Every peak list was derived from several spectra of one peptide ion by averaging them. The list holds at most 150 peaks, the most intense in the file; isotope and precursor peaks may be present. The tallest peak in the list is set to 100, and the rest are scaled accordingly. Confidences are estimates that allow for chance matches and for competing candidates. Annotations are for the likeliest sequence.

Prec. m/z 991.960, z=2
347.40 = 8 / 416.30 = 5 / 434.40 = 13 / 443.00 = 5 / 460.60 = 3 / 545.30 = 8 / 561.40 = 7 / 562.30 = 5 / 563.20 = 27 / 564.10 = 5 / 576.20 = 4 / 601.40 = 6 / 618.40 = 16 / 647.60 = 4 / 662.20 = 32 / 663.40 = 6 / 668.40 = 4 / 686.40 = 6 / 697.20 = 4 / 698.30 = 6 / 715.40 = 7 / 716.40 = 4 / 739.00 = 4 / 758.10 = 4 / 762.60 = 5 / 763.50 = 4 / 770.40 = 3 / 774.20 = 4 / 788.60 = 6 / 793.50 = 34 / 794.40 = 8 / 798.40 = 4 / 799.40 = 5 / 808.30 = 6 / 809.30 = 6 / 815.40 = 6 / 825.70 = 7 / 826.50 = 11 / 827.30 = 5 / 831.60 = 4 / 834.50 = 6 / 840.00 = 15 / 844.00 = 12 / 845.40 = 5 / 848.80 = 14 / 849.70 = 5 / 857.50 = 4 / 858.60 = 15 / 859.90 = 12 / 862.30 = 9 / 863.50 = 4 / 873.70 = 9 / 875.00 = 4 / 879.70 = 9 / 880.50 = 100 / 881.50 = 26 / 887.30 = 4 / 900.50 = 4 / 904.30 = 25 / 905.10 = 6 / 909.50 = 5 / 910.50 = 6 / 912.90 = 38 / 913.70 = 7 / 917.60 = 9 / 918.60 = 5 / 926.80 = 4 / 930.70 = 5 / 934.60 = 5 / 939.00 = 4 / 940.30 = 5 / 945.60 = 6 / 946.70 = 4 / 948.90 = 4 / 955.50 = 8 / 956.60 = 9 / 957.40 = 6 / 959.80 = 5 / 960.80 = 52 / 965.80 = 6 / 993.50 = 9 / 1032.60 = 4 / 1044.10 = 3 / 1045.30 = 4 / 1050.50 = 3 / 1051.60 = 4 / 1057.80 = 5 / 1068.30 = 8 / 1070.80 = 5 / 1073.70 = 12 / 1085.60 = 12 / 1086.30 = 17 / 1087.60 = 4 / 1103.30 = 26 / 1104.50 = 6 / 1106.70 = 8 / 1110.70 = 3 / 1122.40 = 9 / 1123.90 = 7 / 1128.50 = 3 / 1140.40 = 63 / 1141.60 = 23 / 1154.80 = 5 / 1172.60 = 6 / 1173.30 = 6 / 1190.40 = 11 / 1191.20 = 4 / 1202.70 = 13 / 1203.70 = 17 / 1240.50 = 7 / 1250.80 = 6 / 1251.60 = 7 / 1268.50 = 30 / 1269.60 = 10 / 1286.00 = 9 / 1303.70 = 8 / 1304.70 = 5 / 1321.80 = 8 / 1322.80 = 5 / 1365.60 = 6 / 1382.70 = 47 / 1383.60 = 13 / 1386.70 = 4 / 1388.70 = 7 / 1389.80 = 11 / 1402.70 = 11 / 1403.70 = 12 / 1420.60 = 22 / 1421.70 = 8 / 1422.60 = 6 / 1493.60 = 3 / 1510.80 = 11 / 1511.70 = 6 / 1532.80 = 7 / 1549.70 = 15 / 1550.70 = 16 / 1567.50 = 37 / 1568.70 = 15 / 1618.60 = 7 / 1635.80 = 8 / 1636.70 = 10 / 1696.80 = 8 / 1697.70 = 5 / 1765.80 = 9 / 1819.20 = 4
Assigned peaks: 434.40: y4 | 563.20: y5 +E | 662.20: y6 +V | 793.50: y7 +M | 880.50: y8 +S | 1140.40: y10 +FL | 1268.50: y11 +Q | 1382.70: y12 +N | 1510.80: y13 +Q | 1567.50: y14 +G | 1696.80: y15 +E | 848.80: y15++ | 912.90: y16++ +Q | 715.40: b7 | 1103.30: b10 +QFL | 1190.40: b11 +S | 1420.60: b13 +MV | 1549.70: b14 +E | 1636.70: b15 +S | 1765.80: b16 +E | 862.30: y8-H2O | 1122.40: y10-H2O | 1251.60: y11-NH3 | 1365.60: y12-NH3 | 1493.60: y13-NH3 | 840.00: y15-H2O++ | 697.20: b7-H2O | 698.30: b7-NH3 | 1086.30: b10-NH3 | 1172.60: b11-H2O | 1402.70: b13-H2O | 1403.70: b13-NH3 | 1618.60: b15-H2O | 815.40: a8 | 564.10: y5 iso1 | 716.40: b7 iso1 | 794.40: y7 iso1 | 881.50: y8 iso1 | 1104.50: b10 iso1 | 1141.60: y10 iso1 | 1269.60: y11 iso1 | 1383.60: y12 iso1 | 1421.70: b13 iso1 | 1511.70: y13 iso1 | 1550.70: b14 iso1 | 1568.70: y14 iso1 | 1697.70: y15 iso1
Top hit: SAQEGQNQFLSMVESEAK (0.99)
Modified residues: none
Matched intensity: 55%
Bond coverage: 14 of 17
Taxon: Schizosaccharomyces pombe
Stretches of unproven order: S1-A2, F9-L10, A17-K18

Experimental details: Sample: Schizosaccharomyces pombe. The experiment used CID for fragmentation. MS2 resolution: low (0.5 m/z tolerance).